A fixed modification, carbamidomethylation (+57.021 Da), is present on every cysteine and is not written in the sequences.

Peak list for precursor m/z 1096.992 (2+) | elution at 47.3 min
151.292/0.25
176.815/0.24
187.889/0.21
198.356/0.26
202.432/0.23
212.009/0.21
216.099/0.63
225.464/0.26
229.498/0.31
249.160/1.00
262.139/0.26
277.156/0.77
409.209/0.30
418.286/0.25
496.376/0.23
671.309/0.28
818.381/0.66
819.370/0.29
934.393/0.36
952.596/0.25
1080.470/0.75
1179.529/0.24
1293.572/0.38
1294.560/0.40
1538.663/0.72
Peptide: YLSQYNMNVFDFFDFDK - 0.99
Formula: C104H137N21O30S; Precursor neutral mass: 2191.969 Da
Peak assignments: internal-SQ at 216.099, a2 at 249.160, y2 at 262.139, b2 at 277.156, y3 at 409.209, y5 at 671.309, y6 at 818.381, y8 at 1080.470, y9 at 1179.529, y10 at 1293.572, y12 at 1538.663

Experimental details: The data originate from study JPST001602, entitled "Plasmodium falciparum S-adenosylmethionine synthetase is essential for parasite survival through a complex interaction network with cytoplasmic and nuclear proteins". Proteins were cut into peptides with trypsin. Precursor fragmentation: HCD.